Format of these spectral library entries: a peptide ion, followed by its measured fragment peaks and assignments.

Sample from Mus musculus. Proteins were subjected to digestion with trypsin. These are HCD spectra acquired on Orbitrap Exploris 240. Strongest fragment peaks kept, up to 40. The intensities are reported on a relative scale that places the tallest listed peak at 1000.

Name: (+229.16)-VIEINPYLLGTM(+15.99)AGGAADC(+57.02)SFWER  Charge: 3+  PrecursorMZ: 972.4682
120.079 [33] F immonium
175.116 [118] y1
228.105 [35]
228.131 [29] int. IN
230.166 [47] whole tag
233.125 [140] int. PY-CO
261.119 [52] int. PY
304.157 [31] y2
329.234 [69] b1
342.723 [30]
374.201 [43] int. PYL
399.744 [65]
442.316 [69] b2
448.269 [105]
490.232 [54] y3
515.804 [32]
529.799 [43]
571.356 [324] b3
637.299 [43] y4
684.438 [286] b4
724.329 [34] y5
744.393 [38]
770.483 [51] a5
781.456 [31] b5-NH3
797.476 [30]
798.479 [1000] b5
884.356 [198] y6
895.532 [34] b6
999.381 [76] y7
1030.596 [41] a7
1058.592 [135] b7
1070.418 [104] y8
1141.454 [39] y9
1171.671 [84] b8
1198.475 [72] y10
1255.494 [193] y11
1326.530 [124] y12
1409.561 [53] y13-CH4SO
1549.623 [31]
1567.631 [78] y15-CH4SO
How sure: secure

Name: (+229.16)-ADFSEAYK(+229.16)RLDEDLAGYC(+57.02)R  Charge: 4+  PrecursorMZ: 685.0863
112.085 [147] R-NH3 immonium
120.079 [208] F immonium
133.041 [187] C(cam) immonium
136.074 [693] Y immonium
175.116 [406] y1
230.166 [575] whole tag
248.177 [149]
318.118 [306] y2-NH3
416.228 [421] b2
555.225 [342] y4
563.294 [207] b3
585.645 [530] b11+++
626.261 [450] y5
650.323 [185] b4
653.660 [197] y14+++
667.000 [794] b13+++
704.693 [169] b14+++
728.374 [166] b15+++
739.342 [1000] y6
747.379 [266] b16+++
747.713 [465] b16+++ isotope
774.704 [206] y17+++
779.364 [373] b5
792.399 [220]
800.405 [124]
800.908 [157]
802.066 [125]
813.382 [149]
837.059 [172]
850.399 [265] b6
854.366 [252] y7
856.067 [144]
860.403 [299]
922.436 [187]
922.939 [246]
983.407 [595] y8
991.480 [196] b13-NH3++
1098.431 [149] y9
1211.519 [187] y10
1214.049 [152]
How sure: secure

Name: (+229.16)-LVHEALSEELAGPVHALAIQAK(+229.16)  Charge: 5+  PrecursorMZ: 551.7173
110.070 [524] H immonium
120.079 [208]
136.074 [220]
228.099 [139]
228.108 [132]
230.166 [383] whole tag
248.177 [163]
279.180 [202]
290.190 [180] b3++
340.713 [163]
354.710 [591] b4++
376.269 [609] y1
390.228 [827] b5++
432.772 [119]
442.315 [224] b2
446.770 [178] b6++
447.270 [179] b6++ isotope
447.306 [1000] y2
462.238 [167]
481.279 [370] b7-H2O++
490.285 [259] b7++
539.329 [123]
546.301 [129]
554.805 [272] b8++
558.337 [335] y3-NH3
575.361 [308] y3
579.372 [182] b3
604.991 [146]
619.325 [658] b9++
638.395 [110]
646.357 [128]
675.865 [130] b10++
700.377 [103]
708.411 [181] b4
731.372 [156]
739.896 [155] b12++
742.454 [108] y5-NH3
779.449 [191] b5
892.533 [160] b6
942.507 [111]
How sure: secure

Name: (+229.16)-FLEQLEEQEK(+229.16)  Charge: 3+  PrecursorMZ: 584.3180
195.073 [48]
197.125 [38]
213.084 [44]
215.136 [34] int. LE-CO
230.166 [241] whole tag
240.094 [98] int. EQ-H2O
241.078 [123] int. EE-H2O
243.130 [45] int. LE
258.104 [48] int. EQ
259.088 [36] int. EE
299.669 [30]
308.182 [62] y3-H2O++
349.238 [48] a1
376.270 [442] y1
377.233 [229] b1
462.321 [50] a2
487.300 [99] y2-H2O
490.315 [385] b2
505.310 [411] y2
591.361 [104] a3
598.330 [35]
615.358 [30] y3-H2O
616.341 [185] y3-NH3
619.355 [820] b3
633.367 [263] y3
636.382 [196]
719.417 [210] a4
727.370 [44]
744.396 [101] y4-H2O
745.386 [30] y4-NH3
746.410 [29]
747.411 [1000] b4
762.407 [221] y4
815.472 [38]
832.499 [67] a5
855.426 [33]
860.494 [176] b5
873.436 [54] y5-H2O
891.447 [96] y5
989.533 [103] b6
How sure: secure